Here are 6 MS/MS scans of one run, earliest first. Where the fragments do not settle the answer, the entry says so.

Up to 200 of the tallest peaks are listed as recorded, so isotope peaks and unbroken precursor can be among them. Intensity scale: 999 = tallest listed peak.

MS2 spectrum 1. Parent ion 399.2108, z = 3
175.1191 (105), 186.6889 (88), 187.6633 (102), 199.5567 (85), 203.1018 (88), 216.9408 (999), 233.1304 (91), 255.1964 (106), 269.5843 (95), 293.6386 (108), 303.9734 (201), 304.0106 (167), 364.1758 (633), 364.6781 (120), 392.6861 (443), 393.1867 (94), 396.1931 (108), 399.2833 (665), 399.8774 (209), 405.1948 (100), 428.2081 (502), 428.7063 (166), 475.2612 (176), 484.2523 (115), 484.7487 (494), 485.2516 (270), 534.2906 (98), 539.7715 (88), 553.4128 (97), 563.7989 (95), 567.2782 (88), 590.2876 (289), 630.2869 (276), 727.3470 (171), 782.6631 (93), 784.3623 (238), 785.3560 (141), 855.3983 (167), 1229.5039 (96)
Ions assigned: 475.26 y4 | 590.29 y5 +D | 727.35 y6 +H | 364.18 y6++ | 784.36 y7 +G | 392.69 y7++ | 855.40 y8 +A | 428.21 y8++ | 484.75 y9++ +L | 534.29 y10++ +V | 364.68 y6++ M+1 | 393.19 y7++ M+1 | 428.71 y8++ M+1 | 485.25 y9++ M+1
Peptide matches: {"AGVLAGHDNRVS": "99%"}

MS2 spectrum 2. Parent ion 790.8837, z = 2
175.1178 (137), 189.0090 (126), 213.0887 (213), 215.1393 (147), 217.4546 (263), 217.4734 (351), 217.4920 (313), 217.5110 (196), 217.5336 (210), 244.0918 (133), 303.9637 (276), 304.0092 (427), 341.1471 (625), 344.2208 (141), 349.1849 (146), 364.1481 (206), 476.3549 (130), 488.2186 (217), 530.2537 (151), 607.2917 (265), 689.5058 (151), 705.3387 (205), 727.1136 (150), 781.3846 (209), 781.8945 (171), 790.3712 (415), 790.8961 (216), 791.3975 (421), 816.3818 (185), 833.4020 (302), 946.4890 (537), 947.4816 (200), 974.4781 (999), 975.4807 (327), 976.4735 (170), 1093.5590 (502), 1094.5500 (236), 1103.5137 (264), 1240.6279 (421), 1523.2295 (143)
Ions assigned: 705.34 y7 | 833.40 y8 +Q | 946.49 y9 +I | 1093.56 y10 +F | 1240.63 y11 +F | 213.09 b2 +PD | 341.15 b3 +Q | 488.22 b4 +F | 816.38 y8-NH3
Peptide matches: {"PDQFFIQEDSGGLK": "90%"}

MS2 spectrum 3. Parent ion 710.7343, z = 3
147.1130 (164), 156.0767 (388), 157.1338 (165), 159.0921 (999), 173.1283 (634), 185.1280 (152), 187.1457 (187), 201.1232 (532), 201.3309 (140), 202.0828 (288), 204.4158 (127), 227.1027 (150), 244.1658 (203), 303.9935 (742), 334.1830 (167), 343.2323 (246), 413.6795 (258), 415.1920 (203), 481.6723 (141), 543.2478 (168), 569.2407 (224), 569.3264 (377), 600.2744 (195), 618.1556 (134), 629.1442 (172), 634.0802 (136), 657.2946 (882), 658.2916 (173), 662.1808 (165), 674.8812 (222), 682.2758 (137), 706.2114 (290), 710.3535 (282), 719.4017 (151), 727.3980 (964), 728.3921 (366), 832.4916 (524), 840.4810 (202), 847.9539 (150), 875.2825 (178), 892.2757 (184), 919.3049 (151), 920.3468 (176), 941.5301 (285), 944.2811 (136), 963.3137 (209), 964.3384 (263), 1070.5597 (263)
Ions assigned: 147.11 y1 +K | 343.23 y3 +PV | 569.33 y5 +PE | 727.40 y7 +SA | 840.48 y8 +I | 941.53 y9 +T | 1070.56 y10 +E | 719.40 b7 | 832.49 b8 +I
Peptide matches: {"KPVPAPEIVQETISAPEPVK isolated at M+1": "90%"}

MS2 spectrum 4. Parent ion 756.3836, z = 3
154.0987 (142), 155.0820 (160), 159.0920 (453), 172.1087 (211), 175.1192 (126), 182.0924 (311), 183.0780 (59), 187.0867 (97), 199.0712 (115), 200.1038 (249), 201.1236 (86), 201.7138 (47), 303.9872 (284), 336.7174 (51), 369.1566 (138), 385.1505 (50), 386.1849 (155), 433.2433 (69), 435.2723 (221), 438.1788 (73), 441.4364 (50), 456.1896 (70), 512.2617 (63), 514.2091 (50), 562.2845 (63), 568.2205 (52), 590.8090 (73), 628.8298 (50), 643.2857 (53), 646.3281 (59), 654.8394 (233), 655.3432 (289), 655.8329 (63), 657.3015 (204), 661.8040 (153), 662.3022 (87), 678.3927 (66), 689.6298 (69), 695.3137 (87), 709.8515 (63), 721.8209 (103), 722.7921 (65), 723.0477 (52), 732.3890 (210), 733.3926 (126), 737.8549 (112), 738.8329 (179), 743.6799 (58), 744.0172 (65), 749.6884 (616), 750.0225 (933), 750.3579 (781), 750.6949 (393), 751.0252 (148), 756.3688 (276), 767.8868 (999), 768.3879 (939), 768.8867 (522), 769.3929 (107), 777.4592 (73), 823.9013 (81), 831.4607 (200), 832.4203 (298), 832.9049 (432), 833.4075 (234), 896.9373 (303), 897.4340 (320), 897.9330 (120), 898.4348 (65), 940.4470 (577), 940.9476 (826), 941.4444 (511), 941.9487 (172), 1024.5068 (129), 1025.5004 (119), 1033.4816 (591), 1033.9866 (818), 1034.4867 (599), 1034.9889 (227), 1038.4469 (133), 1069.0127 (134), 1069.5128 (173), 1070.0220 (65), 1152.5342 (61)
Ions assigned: 433.24 y4 | 562.28 y5 +E | 732.39 y7 +GL | 831.46 y8 +V | 695.31 b7 | 1038.45 b10 +VED | 661.80 b13++ +ING | 767.89 b15++ +LV | 662.30 b13++ M+1 | 733.39 y7 M+1 | 768.39 b15++ M+1 | 768.89 b15++ M+2 | 769.39 b15++ M+3
Peptide matches: {"DANSHAVVEDINGLVGLESAQK isolated at M+1": "85%"}

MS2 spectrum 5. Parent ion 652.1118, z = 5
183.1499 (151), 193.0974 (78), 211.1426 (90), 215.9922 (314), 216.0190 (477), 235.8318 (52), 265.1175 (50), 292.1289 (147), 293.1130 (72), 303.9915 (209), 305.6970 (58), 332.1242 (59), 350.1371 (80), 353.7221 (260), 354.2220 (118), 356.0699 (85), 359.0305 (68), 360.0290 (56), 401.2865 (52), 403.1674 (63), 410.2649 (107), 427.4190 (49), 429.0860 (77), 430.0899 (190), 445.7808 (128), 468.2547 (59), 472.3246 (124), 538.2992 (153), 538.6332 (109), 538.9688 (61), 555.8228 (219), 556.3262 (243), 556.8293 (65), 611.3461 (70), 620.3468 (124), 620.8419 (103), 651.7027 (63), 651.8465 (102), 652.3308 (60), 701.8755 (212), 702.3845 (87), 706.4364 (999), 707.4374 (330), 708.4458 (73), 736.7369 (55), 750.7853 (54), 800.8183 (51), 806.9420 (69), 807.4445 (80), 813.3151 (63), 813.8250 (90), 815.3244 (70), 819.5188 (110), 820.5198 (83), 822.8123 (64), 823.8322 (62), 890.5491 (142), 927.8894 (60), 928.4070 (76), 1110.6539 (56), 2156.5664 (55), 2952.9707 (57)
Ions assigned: 472.32 y4 | 706.44 y6 +YA | 353.72 y6++ | 819.52 y7 +L | 410.26 y7++ | 211.14 b2 +PI | 183.15 a2 | 403.17 internal-IC(+57.02)E | 354.22 y6++ M+1 | 707.44 y6 M+1 | 708.45 y6 M+2 | 820.52 y7 M+1
Peptide matches: {"PIC(+57.02)EDC(+57.02)SAVNMFMEGFHDALLLYAIALR": "60%"}

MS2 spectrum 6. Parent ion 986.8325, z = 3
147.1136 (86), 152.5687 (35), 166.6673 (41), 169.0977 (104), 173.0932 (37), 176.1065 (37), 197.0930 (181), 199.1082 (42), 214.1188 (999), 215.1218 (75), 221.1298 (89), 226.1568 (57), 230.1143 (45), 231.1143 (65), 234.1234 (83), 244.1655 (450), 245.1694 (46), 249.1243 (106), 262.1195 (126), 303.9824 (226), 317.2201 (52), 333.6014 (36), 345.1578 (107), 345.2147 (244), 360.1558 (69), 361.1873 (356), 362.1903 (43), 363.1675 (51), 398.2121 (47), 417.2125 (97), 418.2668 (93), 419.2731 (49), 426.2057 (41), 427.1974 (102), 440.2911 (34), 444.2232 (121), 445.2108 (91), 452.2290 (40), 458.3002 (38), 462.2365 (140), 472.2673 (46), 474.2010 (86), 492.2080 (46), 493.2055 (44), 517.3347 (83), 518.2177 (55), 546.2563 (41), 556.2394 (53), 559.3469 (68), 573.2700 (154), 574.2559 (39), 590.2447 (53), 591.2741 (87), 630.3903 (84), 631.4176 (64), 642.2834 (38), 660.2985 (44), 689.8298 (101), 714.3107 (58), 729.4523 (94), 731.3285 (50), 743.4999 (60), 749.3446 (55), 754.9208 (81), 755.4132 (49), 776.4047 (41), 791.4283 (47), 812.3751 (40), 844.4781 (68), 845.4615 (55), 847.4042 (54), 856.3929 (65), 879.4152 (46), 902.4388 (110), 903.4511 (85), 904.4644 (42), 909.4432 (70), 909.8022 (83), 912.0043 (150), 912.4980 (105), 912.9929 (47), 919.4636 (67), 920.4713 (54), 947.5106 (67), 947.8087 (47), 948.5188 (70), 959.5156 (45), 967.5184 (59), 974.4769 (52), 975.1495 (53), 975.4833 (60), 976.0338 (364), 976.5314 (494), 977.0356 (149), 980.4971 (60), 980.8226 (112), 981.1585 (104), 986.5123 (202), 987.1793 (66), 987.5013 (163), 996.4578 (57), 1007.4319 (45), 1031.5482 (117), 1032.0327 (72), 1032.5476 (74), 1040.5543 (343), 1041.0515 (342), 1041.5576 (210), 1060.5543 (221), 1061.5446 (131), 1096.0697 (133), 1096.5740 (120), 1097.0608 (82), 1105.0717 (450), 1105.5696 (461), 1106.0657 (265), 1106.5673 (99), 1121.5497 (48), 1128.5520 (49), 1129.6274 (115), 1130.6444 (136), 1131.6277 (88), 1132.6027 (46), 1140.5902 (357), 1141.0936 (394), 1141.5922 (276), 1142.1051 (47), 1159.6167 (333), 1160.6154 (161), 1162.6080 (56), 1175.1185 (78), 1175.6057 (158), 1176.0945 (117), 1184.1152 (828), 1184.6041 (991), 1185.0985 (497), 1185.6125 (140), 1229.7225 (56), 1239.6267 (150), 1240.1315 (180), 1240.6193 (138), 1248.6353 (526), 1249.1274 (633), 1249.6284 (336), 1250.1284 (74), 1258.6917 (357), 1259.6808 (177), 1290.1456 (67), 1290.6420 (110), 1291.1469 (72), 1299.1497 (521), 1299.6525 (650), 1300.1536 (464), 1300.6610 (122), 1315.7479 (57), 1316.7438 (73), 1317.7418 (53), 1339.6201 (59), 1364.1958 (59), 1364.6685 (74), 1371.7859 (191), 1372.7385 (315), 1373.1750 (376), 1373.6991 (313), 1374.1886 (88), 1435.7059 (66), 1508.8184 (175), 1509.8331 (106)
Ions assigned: 147.11 y1 +K | 244.17 y2 +P | 345.21 y3 +T | 458.30 y4 +L | 559.35 y5 +T | 630.39 y6 +A | 729.45 y7 +V | 844.48 y8 +D | 959.52 y9 +D | 1060.55 y10 +T | 1159.62 y11 +V | 1258.69 y12 +V | 1371.79 y13 +L | 1508.82 y14 +H | 754.92 y14++ | 912.00 y17++ +SNL | 947.51 y18++ +A | 976.03 y19++ +G | 1040.55 y20++ +E | 1105.07 y21++ +E | 1140.59 y22++ +A | 1184.12 y23++ +S | 1248.64 y24++ +E | 1299.15 y25++ +T | 214.12 b2 +VN | 361.19 b3 +F | 462.24 b4 +T | 591.27 b5 +E | 749.34 b7 +SA | 1007.43 b9 +EE | 226.16 y2-H2O | 440.29 y4-H2O | 967.52 y19-NH3++ | 1031.55 y20-H2O++ | 1032.03 y20-NH3++ | 1096.07 y21-H2O++ | 1175.12 y23-H2O++ | 1175.61 y23-NH3++ | 1239.63 y24-H2O++ | 1290.15 y25-H2O++ | 1364.20 y26-NH3++ | 197.09 b2-NH3 | 444.22 b4-H2O | 445.21 b4-NH3 | 573.27 b5-H2O | 574.26 b5-NH3 | 660.30 b6-H2O | 731.33 b7-H2O | 980.50 prec-H2O+++ | 173.09 internal-AT | 199.11 internal-TP | 221.13 internal-FT-CO | 231.11 internal-FT-H2O | 234.12 internal-NF-CO | 249.12 internal-FT | 262.12 internal-NF | 345.16 internal-NFT-H2O | 363.17 internal-NFT | 452.23 internal-SNLH | 492.21 internal-NFTE | 215.12 b2 M+1 | 245.17 y2 M+1 | 362.19 b3 M+1 | 912.50 y17++ M+1 | 912.99 y17++ M+2 | 976.53 y19++ M+1 | 977.04 y19++ M+2 | 1041.05 y20++ M+1 | 1041.56 y20++ M+2 | 1096.57 y21-H2O++ M+1 | 1105.57 y21++ M+1 | 1106.07 y21++ M+2 | 1106.57 y21++ M+3 | 1141.09 y22++ M+1 | 1141.59 y22++ M+2 | 1160.62 y11 M+1 | 1240.13 y24-H2O++ M+1 | 1249.13 y24++ M+1 | 1249.63 y24++ M+2 | 1250.13 y24++ M+3 | 1290.64 y25-H2O++ M+1 | 1291.15 y25-H2O++ M+2 | 1299.65 y25++ M+1 | 1300.15 y25++ M+2 | 1300.66 y25++ M+3 | 1509.83 y14 M+1
Peptide matches: {"VNFTESAEEGASNLHLVVTDDVATLTPK isolated at M+1": "99%"}

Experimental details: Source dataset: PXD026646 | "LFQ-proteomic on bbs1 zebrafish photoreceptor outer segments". The specimen is from Danio rerio. Conditions of this sample: material: photoreceptor outer segments (retina); genotype: wild type sibling; time: adult, 5 months; extract: sucrose gradient enriched outer segments. Digestion: trypsin. Instrument = Q Exactive HF; fragmentation = HCD.